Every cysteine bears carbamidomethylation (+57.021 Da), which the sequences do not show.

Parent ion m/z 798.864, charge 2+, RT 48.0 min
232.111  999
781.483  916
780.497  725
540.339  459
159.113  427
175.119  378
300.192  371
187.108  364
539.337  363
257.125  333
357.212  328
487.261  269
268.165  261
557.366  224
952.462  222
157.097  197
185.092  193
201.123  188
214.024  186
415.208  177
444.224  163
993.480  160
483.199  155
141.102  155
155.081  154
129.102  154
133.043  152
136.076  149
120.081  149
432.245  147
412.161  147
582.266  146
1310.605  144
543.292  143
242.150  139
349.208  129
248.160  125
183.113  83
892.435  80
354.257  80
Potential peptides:
#1 CVPSNSPDDYITTK | 60%
Neutral mass: 1595.713 Da
Assigned peaks:
y1-18 129.102
a1 133.043
Imm-Y 136.076
a2 232.111
y2 248.160
y3 349.208
y8 952.462

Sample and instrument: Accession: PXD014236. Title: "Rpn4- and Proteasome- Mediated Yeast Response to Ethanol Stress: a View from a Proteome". Species of origin: Saccharomyces cerevisiae. Recorded for this sample: medium: YPD. Proteins were cut into peptides with trypsin. Instrument: Q Exactive HF.